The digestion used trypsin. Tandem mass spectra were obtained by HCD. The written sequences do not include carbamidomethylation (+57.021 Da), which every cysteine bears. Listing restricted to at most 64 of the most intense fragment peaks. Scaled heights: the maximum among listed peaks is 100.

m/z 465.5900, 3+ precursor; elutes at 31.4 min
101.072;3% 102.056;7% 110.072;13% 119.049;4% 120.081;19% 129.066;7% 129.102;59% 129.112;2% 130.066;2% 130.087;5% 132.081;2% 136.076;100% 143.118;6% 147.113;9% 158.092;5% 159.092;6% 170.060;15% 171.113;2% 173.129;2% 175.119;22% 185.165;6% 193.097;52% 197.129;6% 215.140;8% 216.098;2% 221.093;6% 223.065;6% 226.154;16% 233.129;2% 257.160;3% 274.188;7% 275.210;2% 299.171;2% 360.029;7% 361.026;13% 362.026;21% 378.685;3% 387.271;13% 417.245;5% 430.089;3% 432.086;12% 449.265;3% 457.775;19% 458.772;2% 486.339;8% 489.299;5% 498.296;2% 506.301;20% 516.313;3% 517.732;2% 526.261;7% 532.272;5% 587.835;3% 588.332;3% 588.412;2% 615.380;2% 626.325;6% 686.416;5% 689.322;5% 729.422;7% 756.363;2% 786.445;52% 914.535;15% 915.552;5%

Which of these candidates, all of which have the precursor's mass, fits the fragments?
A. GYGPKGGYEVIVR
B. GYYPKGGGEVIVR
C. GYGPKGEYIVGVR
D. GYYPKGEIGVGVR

Option B, GYYPKGGGEVIVR.

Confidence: very likely, 90%
Assignments:
  102.056 imm. E
  129.112 imm. R
  136.076 imm. Y
  158.092 y1-NH3+
  175.119 y1+
  193.097 a2+
  221.093 b2+
  226.154 internal PK
  257.160 y2-NH3+
  274.188 y2+
  387.271 y3+
  449.265 y9-NH3++
  457.775 y9++
  486.339 y4+
  506.301 y10++
  526.261 internal PKGGGE
  587.835 y11++
  588.332 y11++ isotope
  615.380 y5+
  729.422 y7+
  786.445 y8+
  914.535 y9+